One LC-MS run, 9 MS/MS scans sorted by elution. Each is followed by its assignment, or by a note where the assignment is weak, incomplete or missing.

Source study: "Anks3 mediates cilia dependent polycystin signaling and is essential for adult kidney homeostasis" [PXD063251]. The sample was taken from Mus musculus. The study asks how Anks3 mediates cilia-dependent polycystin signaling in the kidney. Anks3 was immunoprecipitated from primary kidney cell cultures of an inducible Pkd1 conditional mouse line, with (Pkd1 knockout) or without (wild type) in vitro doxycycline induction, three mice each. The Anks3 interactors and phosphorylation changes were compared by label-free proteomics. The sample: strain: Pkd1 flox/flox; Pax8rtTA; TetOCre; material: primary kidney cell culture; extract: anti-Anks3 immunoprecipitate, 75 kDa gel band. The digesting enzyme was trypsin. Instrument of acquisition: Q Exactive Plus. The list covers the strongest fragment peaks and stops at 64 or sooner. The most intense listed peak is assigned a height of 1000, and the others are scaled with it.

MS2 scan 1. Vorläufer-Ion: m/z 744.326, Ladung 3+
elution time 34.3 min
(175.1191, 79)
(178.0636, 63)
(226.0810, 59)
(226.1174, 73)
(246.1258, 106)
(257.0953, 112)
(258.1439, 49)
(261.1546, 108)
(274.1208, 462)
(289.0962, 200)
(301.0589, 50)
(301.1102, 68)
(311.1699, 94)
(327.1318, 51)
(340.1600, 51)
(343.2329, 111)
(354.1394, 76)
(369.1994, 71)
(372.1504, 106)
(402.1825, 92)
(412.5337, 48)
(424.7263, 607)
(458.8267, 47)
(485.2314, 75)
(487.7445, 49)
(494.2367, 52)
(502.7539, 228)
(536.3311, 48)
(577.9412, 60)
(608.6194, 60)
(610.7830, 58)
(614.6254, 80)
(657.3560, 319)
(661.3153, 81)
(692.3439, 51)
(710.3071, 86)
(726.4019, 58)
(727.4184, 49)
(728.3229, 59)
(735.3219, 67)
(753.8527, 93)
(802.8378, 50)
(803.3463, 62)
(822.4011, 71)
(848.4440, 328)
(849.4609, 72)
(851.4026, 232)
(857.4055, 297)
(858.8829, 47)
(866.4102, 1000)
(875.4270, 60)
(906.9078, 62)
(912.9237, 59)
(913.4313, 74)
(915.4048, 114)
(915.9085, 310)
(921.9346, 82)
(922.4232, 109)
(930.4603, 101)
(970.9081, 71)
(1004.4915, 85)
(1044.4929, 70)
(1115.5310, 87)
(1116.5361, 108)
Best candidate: LC(cam)QPQNATTDSS(ph)PPREHGR
Certainty: fairly high, 85%
Alternative assignments: LC(cam)QPQNATTDS(ph)SPPREHGR (very low, 10%)
Molecular formula: C86H140N31O35PS
Protein match: RNA polymerase II elongation factor ELL (Ell, O08856)
Fragment assignments for the leading candidate: {"866.41": "y16-H3PO4++", "424.73": "y7++", "274.12": "b2", "848.44": "y7", "502.75": "y9-H3PO4++", "289.10": "internal-C(cam)Q", "915.40": "y16++", "246.13": "a2", "753.85": "y14-H3PO4++", "402.18": "b3", "710.31": "y12++", "1004.49": "y9-H3PO4", "661.32": "y12-H3PO4++", "175.12": "y1", "913.43": "b8", "226.12": "internal-QP", "970.91": "y17-NH3++", "369.20": "y3", "803.35": "y14++ 13C", "610.78": "y11-H3PO4++", "340.16": "internal-PQN", "802.84": "y14++"}

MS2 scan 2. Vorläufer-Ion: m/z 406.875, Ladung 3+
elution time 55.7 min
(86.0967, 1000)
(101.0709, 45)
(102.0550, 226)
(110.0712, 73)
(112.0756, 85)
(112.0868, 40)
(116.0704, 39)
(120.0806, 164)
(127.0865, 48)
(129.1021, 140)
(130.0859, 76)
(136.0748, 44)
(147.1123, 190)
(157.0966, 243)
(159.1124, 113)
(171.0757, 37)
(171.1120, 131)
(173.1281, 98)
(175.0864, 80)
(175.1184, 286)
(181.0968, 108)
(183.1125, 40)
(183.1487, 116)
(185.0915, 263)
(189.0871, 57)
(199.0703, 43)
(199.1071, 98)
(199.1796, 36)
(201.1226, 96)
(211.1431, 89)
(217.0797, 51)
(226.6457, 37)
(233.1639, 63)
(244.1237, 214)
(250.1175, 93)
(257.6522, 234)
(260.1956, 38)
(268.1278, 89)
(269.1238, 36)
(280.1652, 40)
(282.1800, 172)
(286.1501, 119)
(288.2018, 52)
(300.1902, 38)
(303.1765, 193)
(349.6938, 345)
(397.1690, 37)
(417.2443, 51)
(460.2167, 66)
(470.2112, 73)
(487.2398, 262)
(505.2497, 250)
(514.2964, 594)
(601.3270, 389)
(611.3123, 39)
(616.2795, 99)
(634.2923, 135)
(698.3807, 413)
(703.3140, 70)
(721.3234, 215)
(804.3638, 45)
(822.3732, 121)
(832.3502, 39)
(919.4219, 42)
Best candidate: LSVPTSEW(ox)QR
Certainty: medium, 75%
Alternative assignments: none in contention
Fragment assignments: {"86.10": "imm. L/I", "175.12": "y1", "487.24": "y3-H2O", "505.25": "y3", "102.06": "imm. E", "721.32": "y5", "303.18": "y2", "282.18": "b3-H2O", "634.29": "y4", "822.37": "y6", "286.15": "y2-NH3", "616.28": "y4-H2O", "173.13": "a2", "201.12": "b2", "703.31": "y5-H2O", "460.22": "y7++", "804.36": "y6-H2O", "101.07": "imm. Q", "919.42": "y7", "112.09": "imm. R-NH3", "183.11": "b2-H2O", "300.19": "b3"}

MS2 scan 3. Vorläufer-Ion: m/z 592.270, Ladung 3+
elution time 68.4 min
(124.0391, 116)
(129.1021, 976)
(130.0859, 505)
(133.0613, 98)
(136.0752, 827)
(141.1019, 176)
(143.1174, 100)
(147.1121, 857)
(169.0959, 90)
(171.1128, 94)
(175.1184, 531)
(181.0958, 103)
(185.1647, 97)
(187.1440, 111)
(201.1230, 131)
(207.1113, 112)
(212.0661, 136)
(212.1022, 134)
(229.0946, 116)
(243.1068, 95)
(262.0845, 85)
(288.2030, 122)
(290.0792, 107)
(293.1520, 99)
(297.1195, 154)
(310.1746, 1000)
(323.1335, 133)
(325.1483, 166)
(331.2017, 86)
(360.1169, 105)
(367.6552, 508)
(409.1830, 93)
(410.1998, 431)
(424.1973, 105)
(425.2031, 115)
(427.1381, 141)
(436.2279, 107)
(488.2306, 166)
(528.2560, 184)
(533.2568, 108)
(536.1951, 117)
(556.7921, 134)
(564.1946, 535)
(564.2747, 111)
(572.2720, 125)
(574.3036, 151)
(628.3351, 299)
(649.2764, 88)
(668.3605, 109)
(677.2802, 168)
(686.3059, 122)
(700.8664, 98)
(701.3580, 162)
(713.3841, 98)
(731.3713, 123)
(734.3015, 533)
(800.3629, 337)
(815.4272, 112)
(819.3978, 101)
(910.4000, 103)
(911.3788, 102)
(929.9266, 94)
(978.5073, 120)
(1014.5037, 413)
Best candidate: unassigned

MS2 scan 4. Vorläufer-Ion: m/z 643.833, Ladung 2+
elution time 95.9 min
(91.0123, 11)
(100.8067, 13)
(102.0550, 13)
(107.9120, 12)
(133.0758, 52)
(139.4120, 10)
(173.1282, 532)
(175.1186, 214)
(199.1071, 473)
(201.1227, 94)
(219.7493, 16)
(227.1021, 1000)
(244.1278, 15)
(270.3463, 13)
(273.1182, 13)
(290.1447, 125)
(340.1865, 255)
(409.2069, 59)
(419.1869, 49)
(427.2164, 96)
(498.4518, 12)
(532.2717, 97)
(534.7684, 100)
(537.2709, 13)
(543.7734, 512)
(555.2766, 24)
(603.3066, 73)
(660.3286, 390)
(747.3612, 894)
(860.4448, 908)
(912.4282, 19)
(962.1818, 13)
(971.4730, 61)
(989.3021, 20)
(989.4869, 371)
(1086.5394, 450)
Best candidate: SLPELSGALEDR
Certainty: high, 99%
Alternative assignments: none in contention
Molecular formula: C54H91N15O21
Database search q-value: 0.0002
Protein match: Ankyrin repeat and SAM domain-containing protein 3 (Anks3, Q9CZK6)
Fragment assignments: {"227.10": "internal-PE", "860.44": "y8", "747.36": "y7", "173.13": "a2", "543.77": "y10++", "199.11": "internal-PE-CO", "1086.54": "y10", "660.33": "y6", "989.49": "y9", "340.19": "internal-LPE", "175.12": "y1", "290.14": "y2", "534.77": "y10-H2O++", "532.27": "y4", "427.22": "b4", "201.12": "b2", "603.31": "y5", "971.47": "y9-H2O", "409.21": "b4-H2O", "419.19": "y3", "555.28": "internal-PELSGA", "273.12": "y2-NH3", "102.06": "imm. E"}

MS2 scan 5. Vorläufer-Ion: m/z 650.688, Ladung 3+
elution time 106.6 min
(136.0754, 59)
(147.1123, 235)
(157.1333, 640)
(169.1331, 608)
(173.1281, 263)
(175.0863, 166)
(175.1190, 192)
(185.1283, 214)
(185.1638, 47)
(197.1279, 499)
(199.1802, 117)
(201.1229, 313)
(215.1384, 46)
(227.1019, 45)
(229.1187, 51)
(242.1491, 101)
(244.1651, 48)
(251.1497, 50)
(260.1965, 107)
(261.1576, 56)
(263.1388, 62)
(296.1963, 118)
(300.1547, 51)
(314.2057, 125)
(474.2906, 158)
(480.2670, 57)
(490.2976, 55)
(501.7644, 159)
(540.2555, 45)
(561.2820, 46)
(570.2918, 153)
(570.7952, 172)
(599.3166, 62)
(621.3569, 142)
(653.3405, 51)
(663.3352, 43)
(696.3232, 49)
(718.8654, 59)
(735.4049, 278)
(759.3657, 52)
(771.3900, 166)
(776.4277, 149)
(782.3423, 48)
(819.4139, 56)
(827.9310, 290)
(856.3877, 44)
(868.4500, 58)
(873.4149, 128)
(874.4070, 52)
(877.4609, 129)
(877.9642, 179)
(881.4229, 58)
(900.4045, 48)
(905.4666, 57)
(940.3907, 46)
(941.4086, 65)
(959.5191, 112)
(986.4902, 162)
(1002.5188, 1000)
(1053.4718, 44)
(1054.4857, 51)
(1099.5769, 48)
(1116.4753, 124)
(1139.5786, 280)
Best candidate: VPVLSW(ox)IHPESQATITR
Certainty: medium, 70%
Alternative assignments: none in contention
Fragment assignments: {"1002.52": "y9", "169.13": "a2", "197.13": "b2", "201.12": "internal-LS", "827.93": "y14++", "1139.58": "y10", "173.13": "internal-LS-CO", "175.12": "y1", "877.96": "y15++ 13C", "570.80": "y10++ 13C", "771.39": "y13++", "501.76": "y9++", "570.29": "y10++", "776.43": "y7", "877.46": "y15++", "296.20": "b3", "599.32": "internal-PVLSW(ox)", "718.87": "y12-H2O++", "868.45": "y15-H2O++", "905.47": "y8", "819.41": "y14-NH3++", "490.30": "y4", "251.15": "internal-IH", "215.14": "internal-TI", "561.28": "y10-H2O++", "227.10": "internal-PE", "540.26": "internal-SW(ox)IH"}

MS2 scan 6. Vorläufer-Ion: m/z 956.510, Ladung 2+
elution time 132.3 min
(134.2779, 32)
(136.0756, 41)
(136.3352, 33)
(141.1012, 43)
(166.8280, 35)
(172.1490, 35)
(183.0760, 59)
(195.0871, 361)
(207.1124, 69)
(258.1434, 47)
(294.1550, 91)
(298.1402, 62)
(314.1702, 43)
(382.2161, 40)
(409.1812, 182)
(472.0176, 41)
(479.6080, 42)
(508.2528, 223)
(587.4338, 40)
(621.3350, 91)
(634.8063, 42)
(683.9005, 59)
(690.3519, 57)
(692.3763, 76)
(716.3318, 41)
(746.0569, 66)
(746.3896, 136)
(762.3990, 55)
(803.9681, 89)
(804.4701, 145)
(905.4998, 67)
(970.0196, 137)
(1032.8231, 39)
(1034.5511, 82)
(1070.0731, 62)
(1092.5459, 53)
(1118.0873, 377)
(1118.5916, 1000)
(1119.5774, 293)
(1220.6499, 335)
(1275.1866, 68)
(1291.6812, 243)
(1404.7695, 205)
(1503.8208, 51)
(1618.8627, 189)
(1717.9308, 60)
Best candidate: GHVDVLAPTVQELAALEK plus a sodium ion in place of a proton (+21.982 Da), site not determined
Certainty: low, 40%
Alternative assignments: none in contention
Fragment assignments: {"195.09": "b2", "1220.65": "y11", "1291.68": "y12", "508.25": "b5", "1404.77": "y13", "1618.86": "y15", "409.18": "b4", "621.34": "b6", "294.16": "b3", "692.38": "b7", "298.14": "y2", "1717.93": "y16", "1503.82": "y14", "314.17": "internal-VDV"}

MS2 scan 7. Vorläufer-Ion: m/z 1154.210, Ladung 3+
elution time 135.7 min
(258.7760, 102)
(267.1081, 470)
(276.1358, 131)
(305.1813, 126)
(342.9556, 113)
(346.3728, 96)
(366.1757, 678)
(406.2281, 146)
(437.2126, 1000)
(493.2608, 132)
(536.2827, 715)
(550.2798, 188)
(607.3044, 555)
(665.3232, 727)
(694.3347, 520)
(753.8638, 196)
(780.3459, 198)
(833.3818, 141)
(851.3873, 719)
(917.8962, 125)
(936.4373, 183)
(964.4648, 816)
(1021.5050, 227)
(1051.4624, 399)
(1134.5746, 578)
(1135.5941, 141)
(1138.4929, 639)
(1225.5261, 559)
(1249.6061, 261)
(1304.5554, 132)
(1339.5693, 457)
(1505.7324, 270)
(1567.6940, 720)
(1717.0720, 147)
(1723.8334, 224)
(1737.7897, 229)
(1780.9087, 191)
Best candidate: unidentified

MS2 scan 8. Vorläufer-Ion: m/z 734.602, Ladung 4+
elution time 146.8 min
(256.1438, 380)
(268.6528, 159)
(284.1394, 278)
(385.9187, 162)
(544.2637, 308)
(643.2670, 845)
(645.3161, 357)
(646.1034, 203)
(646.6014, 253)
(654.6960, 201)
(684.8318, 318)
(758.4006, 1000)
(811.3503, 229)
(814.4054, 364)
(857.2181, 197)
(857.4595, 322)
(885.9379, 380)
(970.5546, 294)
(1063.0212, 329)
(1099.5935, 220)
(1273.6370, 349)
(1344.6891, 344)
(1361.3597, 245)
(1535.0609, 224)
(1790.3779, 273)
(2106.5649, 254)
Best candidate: AQEADAGPAPWASGPNAAC(pam)ELVLTTMHR
Certainty: low, 40%
Alternative assignments: none in contention
Fragment assignments: {"758.40": "y6", "643.27": "b7", "885.94": "y16++", "256.14": "internal-PW-CO", "645.32": "y5", "1273.64": "y10", "1344.69": "y11", "1063.02": "y19++", "857.46": "y7", "684.83": "y26++++", "544.26": "y4", "970.55": "y8", "284.14": "internal-PW", "811.35": "b9", "1099.59": "y9"}

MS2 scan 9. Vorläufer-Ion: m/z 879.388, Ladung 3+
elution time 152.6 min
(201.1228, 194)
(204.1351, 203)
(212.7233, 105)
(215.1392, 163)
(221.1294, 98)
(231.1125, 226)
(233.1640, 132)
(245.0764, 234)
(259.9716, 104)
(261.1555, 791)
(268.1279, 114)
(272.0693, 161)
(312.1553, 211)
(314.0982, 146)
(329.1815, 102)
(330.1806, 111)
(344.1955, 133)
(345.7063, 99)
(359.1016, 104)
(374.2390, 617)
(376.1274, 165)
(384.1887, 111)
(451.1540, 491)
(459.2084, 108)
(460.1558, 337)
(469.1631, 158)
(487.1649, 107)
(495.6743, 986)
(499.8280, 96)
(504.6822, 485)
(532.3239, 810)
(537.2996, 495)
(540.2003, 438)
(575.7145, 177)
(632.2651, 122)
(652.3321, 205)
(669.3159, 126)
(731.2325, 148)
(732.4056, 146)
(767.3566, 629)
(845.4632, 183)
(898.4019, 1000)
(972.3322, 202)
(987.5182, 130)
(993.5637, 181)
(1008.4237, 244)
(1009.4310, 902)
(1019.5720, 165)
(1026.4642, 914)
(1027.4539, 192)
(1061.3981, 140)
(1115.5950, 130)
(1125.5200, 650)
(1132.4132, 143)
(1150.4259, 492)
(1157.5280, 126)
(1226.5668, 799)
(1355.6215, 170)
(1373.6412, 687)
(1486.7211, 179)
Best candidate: EC(cam)SQDESTAAAIFTVQMDDYLGGK
Certainty: high, 99%
Alternative assignments: none in contention
Molecular formula: C110H170N28O43S2
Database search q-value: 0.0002
Protein match: Scinderin (Scin, Q60604)
Fragment assignments: {"898.40": "y8", "1026.46": "y9", "1009.43": "y9-NH3", "1226.57": "y11", "261.16": "y3", "1373.64": "y12", "1125.52": "y10", "767.36": "y7", "374.24": "y4", "537.30": "y5", "1150.43": "b11", "245.08": "internal-DE", "652.33": "y6", "204.14": "y2", "201.12": "internal-TV", "1486.72": "y13", "1355.62": "y12-H2O", "376.13": "internal-C(cam)SQ", "272.07": "b2-H2O", "731.23": "b6-H2O", "1132.41": "b11-H2O", "1061.40": "b10-H2O", "384.19": "y7++", "487.16": "b4-H2O", "359.10": "b3-H2O", "329.18": "internal-TVQ"}